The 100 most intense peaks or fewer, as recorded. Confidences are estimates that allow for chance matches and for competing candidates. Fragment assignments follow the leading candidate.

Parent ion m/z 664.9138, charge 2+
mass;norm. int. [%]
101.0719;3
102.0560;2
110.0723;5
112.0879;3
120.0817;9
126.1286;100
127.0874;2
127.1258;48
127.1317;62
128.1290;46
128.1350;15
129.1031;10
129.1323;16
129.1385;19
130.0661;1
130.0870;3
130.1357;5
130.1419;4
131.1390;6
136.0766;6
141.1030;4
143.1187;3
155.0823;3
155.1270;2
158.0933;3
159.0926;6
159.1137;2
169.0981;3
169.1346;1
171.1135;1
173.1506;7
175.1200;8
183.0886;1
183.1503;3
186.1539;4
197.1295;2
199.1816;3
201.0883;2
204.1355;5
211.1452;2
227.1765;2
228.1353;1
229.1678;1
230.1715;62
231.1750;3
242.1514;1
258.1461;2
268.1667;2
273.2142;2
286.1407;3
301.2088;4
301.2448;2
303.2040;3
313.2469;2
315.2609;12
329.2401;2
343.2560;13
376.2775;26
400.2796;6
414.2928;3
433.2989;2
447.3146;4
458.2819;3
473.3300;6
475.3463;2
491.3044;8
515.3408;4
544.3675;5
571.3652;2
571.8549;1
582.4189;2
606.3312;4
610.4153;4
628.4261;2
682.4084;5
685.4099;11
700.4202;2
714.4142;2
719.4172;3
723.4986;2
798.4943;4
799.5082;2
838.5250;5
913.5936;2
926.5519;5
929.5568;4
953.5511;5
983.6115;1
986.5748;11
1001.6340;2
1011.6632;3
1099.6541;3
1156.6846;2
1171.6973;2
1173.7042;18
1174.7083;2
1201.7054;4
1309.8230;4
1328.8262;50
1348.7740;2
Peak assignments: 376.2775 y1, 491.3044 y2, 606.3312 y3, 719.4172 y4, 929.5568 y6, 986.5748 y7, 343.2560 b1, 400.2796 b2, 610.4153 b4, 723.4986 b5, 838.5250 b6, 953.5511 b7, 315.2609 a1, 582.4189 a4, 1328.8262 prec, 268.1667 int. GPL, 230.1715 tag ion, 126.1286 reporter, 127.1258 reporter, 127.1317 reporter, 128.1290 reporter, 128.1350 reporter, 129.1323 reporter, 129.1385 reporter, 130.1357 reporter, 130.1419 reporter, 131.1390 reporter, 231.1750 tag ion isotope
Sequence: (+229.16)-IGPLIDDK(+229.16) (prob. 0.99)
Modifications: a TMT 6/10/11-plex tag on the N-terminus and a TMT 6/10/11-plex tag on K8; Intensity explained: 69%; Bonds covered: 6 of 7; Order taken from the database: P3-L4

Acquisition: The sample under study is from Cupriavidus necator H16. Digestion: trypsin. Data acquired on Q Exactive. Fragment m/z values are singly charged equivalents where a charge could be assigned, and as recorded otherwise.